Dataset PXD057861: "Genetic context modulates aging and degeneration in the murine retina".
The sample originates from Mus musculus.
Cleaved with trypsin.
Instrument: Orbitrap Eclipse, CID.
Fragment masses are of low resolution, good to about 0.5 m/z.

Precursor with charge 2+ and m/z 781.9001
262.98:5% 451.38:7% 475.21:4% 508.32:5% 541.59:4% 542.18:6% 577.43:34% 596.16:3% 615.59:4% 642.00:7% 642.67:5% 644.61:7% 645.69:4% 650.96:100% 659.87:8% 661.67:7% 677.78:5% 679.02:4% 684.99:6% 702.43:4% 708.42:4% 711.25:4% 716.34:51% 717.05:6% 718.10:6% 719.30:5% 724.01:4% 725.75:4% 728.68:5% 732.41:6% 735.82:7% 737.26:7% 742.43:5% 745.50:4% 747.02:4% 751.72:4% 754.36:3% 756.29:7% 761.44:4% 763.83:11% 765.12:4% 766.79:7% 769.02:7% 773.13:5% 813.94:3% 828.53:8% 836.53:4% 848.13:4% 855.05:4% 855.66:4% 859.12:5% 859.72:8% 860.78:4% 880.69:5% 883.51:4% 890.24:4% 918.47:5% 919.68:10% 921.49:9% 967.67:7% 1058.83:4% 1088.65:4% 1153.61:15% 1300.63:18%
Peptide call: (tmtpro)-GLPYTMDAFML (leaning)
Precursor neutral mass: 1561.786 Da
Fragment matches: y7+ = 828.53 | y9+ = 1088.65 | b5+ = 836.53 | b6+ = 967.67 | b8+ = 1153.61 | b9+ = 1300.63